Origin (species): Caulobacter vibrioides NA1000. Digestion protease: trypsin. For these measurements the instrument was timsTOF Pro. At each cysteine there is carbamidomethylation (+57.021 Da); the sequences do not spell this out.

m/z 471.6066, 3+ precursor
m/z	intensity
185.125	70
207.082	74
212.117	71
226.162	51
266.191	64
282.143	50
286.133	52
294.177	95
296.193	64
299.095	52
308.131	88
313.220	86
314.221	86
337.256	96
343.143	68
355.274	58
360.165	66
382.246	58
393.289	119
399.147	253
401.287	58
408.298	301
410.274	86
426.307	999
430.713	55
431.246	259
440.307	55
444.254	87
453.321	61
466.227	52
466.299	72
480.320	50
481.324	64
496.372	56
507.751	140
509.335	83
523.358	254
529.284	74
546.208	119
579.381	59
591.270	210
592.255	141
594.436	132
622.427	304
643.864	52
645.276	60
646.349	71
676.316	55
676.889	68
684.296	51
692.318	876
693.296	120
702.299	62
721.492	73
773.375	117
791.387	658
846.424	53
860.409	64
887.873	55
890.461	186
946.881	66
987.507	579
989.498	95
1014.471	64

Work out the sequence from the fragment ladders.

A precursor at m/z 471.6066 with charge 3+ means a neutral mass of 1411.798 Da.

y ions, from the C-terminus, starting at water plus a proton (19.018):
y2 294.177: +275.159 = a mass that would fit F + K
y3 431.246: +137.069 = H
y4 591.270: +160.024 = C(+57.02)
y5 692.318: +101.048 = T
y6 791.387: +99.069 = V
y7 890.461: +99.074 = V
y8 987.507: +97.046 = P
From the final y ion to the whole peptide (MH+): 425.30 = a gap that this step does not resolve

b series (read from the N-terminus; start 1.007, a proton):
b2 185.125: +184.118 = a mass that would fit A + L/I
b3 313.220: +128.095 = K
b4 426.307: +113.087 = L/I
b5 523.358: +97.051 = P
b6 622.427: +99.069 = V
b7 721.492: +99.065 = V

Reading, N- to C-terminus: [gap 184.118]KLPVVTCH[gap 275.159] (unresolved stretches are given as masses). I and L are not distinguished.

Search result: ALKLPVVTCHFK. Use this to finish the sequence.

184.118: AL, 184.121 by calculation
275.159: FK, 275.163 by calculation
Total: 1411.801 Da calculated, 1411.798 Da from the precursor.

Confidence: confident
Fragment assignments: 294.177 = y2, 431.246 = y3, 591.270 = y4, 692.318 = y5, 791.387 = y6, 890.461 = y7, 987.507 = y8, 185.125 = b2, 313.220 = b3, 426.307 = b4, 523.358 = b5, 622.427 = b6, 721.492 = b7, 773.375 = y6-H2O, 296.193 = b3-NH3, 408.298 = b4-H2O, 594.436 = a6, 399.147 = TCH internal, 546.208 = TCHF internal